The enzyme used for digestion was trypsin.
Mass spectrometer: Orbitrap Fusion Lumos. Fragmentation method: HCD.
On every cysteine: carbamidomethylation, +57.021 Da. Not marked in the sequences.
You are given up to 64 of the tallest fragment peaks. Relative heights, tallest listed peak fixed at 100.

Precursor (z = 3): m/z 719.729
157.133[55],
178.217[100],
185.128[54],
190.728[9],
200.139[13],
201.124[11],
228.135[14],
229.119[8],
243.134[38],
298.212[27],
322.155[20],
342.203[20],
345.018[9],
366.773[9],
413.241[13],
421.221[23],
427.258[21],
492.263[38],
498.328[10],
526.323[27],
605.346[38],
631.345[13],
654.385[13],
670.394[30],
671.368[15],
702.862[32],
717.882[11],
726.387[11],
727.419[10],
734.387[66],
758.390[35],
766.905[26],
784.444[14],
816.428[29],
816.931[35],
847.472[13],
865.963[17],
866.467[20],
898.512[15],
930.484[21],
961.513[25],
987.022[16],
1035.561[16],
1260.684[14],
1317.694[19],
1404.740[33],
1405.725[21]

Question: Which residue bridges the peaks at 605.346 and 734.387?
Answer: A residue mass of 129.043, that of glutamate (E), matches the observed gap of 129.041.

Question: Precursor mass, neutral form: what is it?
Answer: The expression (m/z − 1.00728) × 3 evaluates to 2156.165 Da.

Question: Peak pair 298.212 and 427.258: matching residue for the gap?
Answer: The spacing comes out at 129.046. That corresponds to glutamate (E), residue mass 129.043.

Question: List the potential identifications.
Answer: ALLEVVQSGGK[+114.0429]NIELAVM[+15.9949]R (confidence 99%)

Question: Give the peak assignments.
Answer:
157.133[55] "a2",
178.217[100] "?",
185.128[54] "b2",
190.728[9] "?",
200.139[13] "int VQ-28",
201.124[11] "int EV-28",
228.135[14] "int VQ",
229.119[8] "int EV",
243.134[38] "int LE",
298.212[27] "b3",
322.155[20] "y2",
342.203[20] "int LEV",
345.018[9] "?",
366.773[9] "?",
413.241[13] "int ELAV",
421.221[23] "y3",
427.258[21] "b4",
492.263[38] "y4",
498.328[10] "a5",
526.323[27] "b5",
605.346[38] "y5",
631.345[13] "?",
654.385[13] "?",
670.394[30] "?",
671.368[15] "?",
702.862[32] "y12(2+)",
717.882[11] "?",
726.387[11] "?",
727.419[10] "?",
734.387[66] "y6",
758.390[35] "y13-17(2+)",
766.905[26] "y13(2+)",
784.444[14] "?",
816.428[29] "y14(2+)",
816.931[35] "y14(2+) iso1",
847.472[13] "y7",
865.963[17] "y15(2+)",
866.467[20] "y15(2+) iso1",
898.512[15] "?",
930.484[21] "y16(2+)",
961.513[25] "y8",
987.022[16] "y17(2+)",
1035.561[16] "?",
1260.684[14] "y10",
1317.694[19] "y11",
1404.740[33] "y12",
1405.725[21] "?"

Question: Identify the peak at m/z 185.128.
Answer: The peak at m/z 185.128 is the ion b2, which here means the first 2 residues (AL), charge 1+.